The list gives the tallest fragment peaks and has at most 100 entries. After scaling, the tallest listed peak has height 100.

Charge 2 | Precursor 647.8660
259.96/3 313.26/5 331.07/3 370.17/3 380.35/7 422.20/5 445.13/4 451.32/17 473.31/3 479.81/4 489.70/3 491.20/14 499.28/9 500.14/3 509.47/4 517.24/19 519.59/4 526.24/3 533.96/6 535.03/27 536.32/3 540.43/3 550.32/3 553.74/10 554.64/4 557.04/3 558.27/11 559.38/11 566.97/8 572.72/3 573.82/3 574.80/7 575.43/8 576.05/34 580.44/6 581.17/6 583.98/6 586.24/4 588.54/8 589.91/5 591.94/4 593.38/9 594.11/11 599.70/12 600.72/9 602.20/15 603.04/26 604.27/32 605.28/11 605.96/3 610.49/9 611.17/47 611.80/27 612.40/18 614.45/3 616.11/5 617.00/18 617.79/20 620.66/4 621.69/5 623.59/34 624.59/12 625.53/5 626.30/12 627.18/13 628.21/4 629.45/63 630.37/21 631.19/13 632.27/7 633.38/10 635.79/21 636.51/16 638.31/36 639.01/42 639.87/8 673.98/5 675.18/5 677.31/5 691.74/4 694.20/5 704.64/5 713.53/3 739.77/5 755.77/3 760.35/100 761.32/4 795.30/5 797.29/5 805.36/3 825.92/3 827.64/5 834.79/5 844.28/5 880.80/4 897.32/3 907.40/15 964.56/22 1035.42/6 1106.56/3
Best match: TSAAGFPLVAAQR[Label:13C(6)]
Probability: 99%
Also possible: n/a
Modified residues: a heavy SILAC label on R13
Molecular formula: C51[13C]6H93N17O17
Monoisotopic mass: 1293.7137 Da
Mass error: +2.9 ppm
Share of listed intensity explained: 25%
Bonds covered: 7 of 12
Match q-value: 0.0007
Organism: Mus musculus
Measured neutral mass: 1293.717 Da
Residues the ladder does not order: T1-S2, P7-L8, A10-R13
Matched peaks: y7 at 760.35; p-H2O(2+) at 639.01; b6 at 535.03; y9 at 964.56; b6-H2O at 517.24; y4 at 451.32; y8 at 907.40; y11(2+) at 553.74; y10 at 1035.42; b9 at 844.28; y7 isotope at 761.32; y5 at 550.32; y11 at 1106.56; b4 at 331.07; b5-H2O at 370.17; b10-H2O at 897.32; b3 at 259.96

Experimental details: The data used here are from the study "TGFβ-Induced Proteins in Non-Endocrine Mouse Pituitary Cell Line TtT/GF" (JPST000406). The sample is from Mus musculus. Digestion enzyme: trypsin. Tandem mass spectra were obtained on LTQ Orbitrap. Fragment m/z values are accurate only to about 0.5.